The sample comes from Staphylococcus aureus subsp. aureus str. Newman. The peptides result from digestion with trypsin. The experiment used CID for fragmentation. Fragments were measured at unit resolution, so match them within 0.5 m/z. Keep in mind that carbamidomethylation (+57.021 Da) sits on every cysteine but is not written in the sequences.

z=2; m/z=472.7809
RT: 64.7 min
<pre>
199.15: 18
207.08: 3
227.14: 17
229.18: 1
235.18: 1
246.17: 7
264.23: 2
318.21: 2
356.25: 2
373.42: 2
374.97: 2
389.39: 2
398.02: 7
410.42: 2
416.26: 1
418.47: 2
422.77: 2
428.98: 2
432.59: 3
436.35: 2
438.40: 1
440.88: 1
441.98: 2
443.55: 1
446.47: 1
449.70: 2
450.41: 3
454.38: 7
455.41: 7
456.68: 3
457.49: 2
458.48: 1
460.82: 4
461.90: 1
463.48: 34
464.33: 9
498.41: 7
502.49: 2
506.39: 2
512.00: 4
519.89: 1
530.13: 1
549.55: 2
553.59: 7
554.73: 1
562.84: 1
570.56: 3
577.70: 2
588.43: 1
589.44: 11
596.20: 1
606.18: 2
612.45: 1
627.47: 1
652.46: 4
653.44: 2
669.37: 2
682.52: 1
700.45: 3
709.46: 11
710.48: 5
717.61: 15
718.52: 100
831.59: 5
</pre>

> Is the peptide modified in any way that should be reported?
Yes. Present: a heavy SILAC label on K8.

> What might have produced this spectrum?
LIESLAYK[Label:13C(6)15N(2)] 99%

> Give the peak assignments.
589.44	y5
718.52	y6 +E
831.59	y7 +I
227.14	b2 +LI
356.25	b3 +E
700.45	y6-H2O
199.15	a2
463.48	parent-H2O++

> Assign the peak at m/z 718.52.
The peak at m/z 718.52 comes from y6, that is, the last 6 residues (ESLAYK), charge 1+.